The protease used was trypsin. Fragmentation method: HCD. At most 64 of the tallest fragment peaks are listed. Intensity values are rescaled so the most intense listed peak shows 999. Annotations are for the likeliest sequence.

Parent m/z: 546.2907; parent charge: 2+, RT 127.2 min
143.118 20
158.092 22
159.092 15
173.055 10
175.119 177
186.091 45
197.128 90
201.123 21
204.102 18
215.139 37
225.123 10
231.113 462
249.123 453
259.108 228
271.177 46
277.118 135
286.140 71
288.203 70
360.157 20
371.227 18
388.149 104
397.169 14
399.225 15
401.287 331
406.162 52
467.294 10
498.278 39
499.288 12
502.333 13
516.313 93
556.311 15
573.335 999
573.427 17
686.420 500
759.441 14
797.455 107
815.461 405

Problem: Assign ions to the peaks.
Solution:
175.119	y1 +R
288.203	y2 +L
401.287	y3 +I
516.313	y4 +D
573.335	y5 +G
686.420	y6 +I
815.461	y7 +E
277.118	b2 +EF
406.162	b3 +E
158.092	y1-NH3
271.177	y2-NH3
499.288	y4-NH3
556.311	y5-NH3
797.455	y7-H2O
399.225	y7-H2O++
259.108	b2-H2O
388.149	b3-H2O
249.123	a2
173.055	internal-GD
286.140	internal-IGD

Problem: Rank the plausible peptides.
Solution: EFEIGDILR
Confidence: 99%